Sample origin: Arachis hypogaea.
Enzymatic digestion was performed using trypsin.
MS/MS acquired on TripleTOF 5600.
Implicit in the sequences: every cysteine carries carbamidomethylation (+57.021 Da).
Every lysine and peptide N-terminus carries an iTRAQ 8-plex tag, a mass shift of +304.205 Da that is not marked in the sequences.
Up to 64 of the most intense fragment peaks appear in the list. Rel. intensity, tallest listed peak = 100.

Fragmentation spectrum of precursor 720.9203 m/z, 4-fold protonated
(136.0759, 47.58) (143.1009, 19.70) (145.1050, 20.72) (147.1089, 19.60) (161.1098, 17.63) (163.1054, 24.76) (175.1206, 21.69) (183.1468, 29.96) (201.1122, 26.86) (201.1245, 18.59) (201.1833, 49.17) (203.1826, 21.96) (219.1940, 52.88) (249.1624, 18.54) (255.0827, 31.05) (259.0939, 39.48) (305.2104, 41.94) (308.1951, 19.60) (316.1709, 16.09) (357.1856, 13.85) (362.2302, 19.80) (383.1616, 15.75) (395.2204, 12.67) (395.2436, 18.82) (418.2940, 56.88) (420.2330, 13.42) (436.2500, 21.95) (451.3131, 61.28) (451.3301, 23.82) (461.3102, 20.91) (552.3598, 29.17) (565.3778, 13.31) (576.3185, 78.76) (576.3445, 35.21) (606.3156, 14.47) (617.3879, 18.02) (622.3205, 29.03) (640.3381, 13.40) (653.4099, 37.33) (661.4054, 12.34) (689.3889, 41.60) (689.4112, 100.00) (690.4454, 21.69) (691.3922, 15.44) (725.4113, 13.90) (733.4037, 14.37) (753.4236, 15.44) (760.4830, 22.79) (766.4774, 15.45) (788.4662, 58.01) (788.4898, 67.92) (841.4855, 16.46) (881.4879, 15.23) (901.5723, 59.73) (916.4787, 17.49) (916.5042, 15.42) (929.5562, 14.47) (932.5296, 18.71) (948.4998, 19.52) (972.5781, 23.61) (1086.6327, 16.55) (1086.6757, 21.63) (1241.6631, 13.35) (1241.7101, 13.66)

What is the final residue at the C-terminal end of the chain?
Lysine (K)

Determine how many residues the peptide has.
22 residues in total.

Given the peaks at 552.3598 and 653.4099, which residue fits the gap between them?
Difference 101.0501, in line with threonine (T) (residue mass 101.0477).

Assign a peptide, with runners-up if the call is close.
1) GVDLVLANLPPISSGTLYITTK	confident

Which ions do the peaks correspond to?
y(1) 451.31
y(2) 552.36
y(3) 653.41
y(5) 929.56
y(13) 2+ 841.49
b(1) 362.23
b(2) 461.31
b(3) 576.32
b(4) 689.41
b(5) 788.49
b(6) 901.57
b(8) 1086.63
a(5) 760.48
LPP internal 308.20
imm. Y 136.08
cleaved tag 305.21

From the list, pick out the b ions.
b1, b2, b3, b4, b5, b6 and b8.